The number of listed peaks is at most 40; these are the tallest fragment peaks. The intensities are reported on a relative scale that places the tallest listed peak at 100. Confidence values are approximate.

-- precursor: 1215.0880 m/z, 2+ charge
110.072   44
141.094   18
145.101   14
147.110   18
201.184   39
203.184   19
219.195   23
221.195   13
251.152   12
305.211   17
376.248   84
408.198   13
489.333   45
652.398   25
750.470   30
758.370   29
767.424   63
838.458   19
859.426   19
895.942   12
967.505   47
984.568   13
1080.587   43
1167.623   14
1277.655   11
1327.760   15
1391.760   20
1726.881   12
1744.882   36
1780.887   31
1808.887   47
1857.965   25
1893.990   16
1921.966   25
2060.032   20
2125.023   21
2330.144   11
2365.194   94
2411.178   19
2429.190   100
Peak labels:
- y7, 758.370
- y8, 859.426
- b1, 376.248
- b2, 489.333
- b3, 652.398
- b4, 767.424
- b5, 838.458
- b6, 967.505
- b7, 1080.587
- b8, 1167.623
- b13, 1808.887
- b14, 1921.966
- b9-H2O, 1277.655
- b13-CH4SO, 1744.882
- b13-H2O^2, 895.942
- b14-CH4SO, 1857.965
- b16-CH4SO, 2060.032
- a13, 1780.887
- parent, 2429.190
- int HI, 251.152
- immonium H, 110.072
- intact tag, 305.211
Sequences that fit: {"(itraq8)-ALYDAELSQM(ox)QTHISDTSV": "99%"}
Formula: C96[13C]7H165N26[15N]O38S; Precursor error: -4.9 ppm; Matched intensity: 65%; Backbone bonds with an ion: 12 of 18

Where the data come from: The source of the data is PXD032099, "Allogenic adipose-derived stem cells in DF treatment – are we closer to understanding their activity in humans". Sample origin: Homo sapiens. Peptides were generated by digestion with trypsin. Measurements were performed with Q Exactive as the instrument. Charge deconvolution was applied to those fragments whose charge was readable.